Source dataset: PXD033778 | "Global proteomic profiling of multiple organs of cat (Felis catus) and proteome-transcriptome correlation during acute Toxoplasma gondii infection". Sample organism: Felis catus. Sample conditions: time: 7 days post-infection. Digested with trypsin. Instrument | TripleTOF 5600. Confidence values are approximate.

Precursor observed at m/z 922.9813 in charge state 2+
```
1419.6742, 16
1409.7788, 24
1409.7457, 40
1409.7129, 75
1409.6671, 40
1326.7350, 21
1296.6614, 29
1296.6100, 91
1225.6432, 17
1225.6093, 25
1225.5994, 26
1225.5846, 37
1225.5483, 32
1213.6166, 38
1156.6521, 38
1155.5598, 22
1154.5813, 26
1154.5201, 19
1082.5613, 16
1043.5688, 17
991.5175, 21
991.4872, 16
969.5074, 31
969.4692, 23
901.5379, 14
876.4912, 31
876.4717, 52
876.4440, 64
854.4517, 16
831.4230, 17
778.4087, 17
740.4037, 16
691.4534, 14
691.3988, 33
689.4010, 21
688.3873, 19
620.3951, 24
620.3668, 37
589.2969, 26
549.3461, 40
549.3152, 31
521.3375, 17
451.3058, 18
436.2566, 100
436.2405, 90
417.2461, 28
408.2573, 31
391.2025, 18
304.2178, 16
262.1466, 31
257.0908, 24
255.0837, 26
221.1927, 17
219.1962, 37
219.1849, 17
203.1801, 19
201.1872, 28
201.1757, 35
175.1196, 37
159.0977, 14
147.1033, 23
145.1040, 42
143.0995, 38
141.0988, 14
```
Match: (itraq8)-MLAAYDLMIQESR
ID confidence: 0.99
PTMs: an iTRAQ 8-plex tag on the N-terminus
Precursor error: +0.1 ppm
Protein's organism: Felis catus
Peaks accounted for: {"175.12": "y1+", "262.15": "y2+", "408.26": "a1+", "436.26": "b1+", "521.34": "a2+", "549.35": "b2+", "620.37": "b3+", "691.40": "b4+", "876.47": "y7+", "969.51": "b6+", "991.49": "y8+", "1213.62": "b8+", "1225.58": "y10+", "1296.61": "y11+", "1326.74": "b9+", "1409.71": "y12+"}